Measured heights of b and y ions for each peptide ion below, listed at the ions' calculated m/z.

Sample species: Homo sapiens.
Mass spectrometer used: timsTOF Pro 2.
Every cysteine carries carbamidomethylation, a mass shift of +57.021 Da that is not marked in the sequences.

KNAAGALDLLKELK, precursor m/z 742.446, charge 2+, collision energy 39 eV
- 741.389	100% b8
- 389.239	50% y3
- 314.182	37% b3
- 1241.746	34% y12
- 517.334	32% y4
- 1224.695	29% b12
- 858.529	26% y7
- 513.278	25% b6
- 743.503	25% y6
- 1099.672	25% y10
- 1042.651	25% y9
- 854.473	23% b9
- 967.557	22% b10
- 1095.652	16% b11
- 971.614	16% y8
- 626.362	15% b7
- 630.419	13% y5
- 1170.709	10% y11
- 1337.779	4% b13
- 1355.789	4% y13

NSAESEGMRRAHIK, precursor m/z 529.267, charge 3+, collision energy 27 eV
- 736.375	100% y13++
- 692.859	54% y12++
- 657.341	53% y11++
- 720.344	49% b13++
- 592.819	41% y10++
- 484.782	39% y8++
- 549.303	35% y9++
- 273.119	32% b3
- 663.802	31% b12++
- 199.132	22% y3++
- 402.162	19% b4
- 595.273	19% b11++
- 618.237	19% b6
- 456.271	3% y7++

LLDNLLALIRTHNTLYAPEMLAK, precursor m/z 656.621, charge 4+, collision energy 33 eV
- 971.533	100% y17++
- 794.962	98% b14++
- 218.150	77% y2
- 822.930	58% y14++
- 936.014	57% y16++
- 759.407	57% y7
- 688.370	53% y6
- 456.245	48% b4
- 1028.075	44% y18++
- 591.317	41% y5
- 933.036	41% b16++
- 922.470	11% y8

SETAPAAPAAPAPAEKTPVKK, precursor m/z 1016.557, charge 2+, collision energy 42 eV
- 628.294	100% b7
- 471.329	88% y4
- 700.472	64% y6
- 964.473	52% b11
- 1165.694	41% y11
- 1404.821	18% y14

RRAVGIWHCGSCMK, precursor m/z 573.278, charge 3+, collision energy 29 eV
- 786.361	100% b13++
- 720.840	93% b12++
- 438.184	81% y3
- 533.207	81% y8++
- 488.783	74% b8++
- 540.336	74% b5
- 582.237	71% y5
- 568.798	62% b9++
- 839.500	59% b7
- 879.327	52% y7
- 440.167	36% y7++
- 742.268	9% y6

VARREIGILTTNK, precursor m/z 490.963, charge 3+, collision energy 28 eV
- 662.888	100% b12++
- 448.277	67% b8++
- 605.867	61% b11++
- 463.251	45% y4
- 555.343	40% b10++
- 261.156	36% y2
- 362.203	33% y3
- 746.441	33% y7
- 306.682	32% b5++
- 504.819	31% b9++
- 895.547	23% b8
- 391.735	23% b7++
- 859.525	22% y8
- 576.335	20% y5
- 689.419	16% y6
- 782.463	15% b7
- 494.787	14% y9++

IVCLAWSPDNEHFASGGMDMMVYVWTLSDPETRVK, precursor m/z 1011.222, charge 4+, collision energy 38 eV
- 557.312	100% b5
- 986.938	99% b18++
- 486.274	86% b4
- 213.160	65% b2
- 1101.026	57% y18++
- 743.391	56% b6
- 1158.047	55% y20++
- 729.425	53% y6
- 785.361	50% b13++
- 846.951	49% y14++
- 373.190	45% b3
- 1201.563	44% y21++
- 1306.557	37% b23++
- 573.312	36% y10++
- 1156.546	33% b10
- 927.476	32% b8
- 365.216	30% y6++
- 666.351	28% y11++
- 1430.764	20% y12
- 830.423	7% b7

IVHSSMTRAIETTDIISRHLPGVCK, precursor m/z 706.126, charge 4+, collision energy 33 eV
- 492.258	100% b9++
- 655.323	100% b6
- 640.369	92% y11++
- 810.429	66% y7
- 307.143	65% y2
- 548.800	65% b10++
- 1033.562	65% y18++
- 437.251	63% b4
- 863.451	62% y15++
- 966.530	61% y8
- 771.883	59% b14++
- 673.370	41% y6
- 463.233	37% y4
- 560.286	36% y5
- 983.509	31% b9
- 406.212	30% y3
- 1279.730	27% y11
- 1084.086	24% y19++
- 350.219	14% b3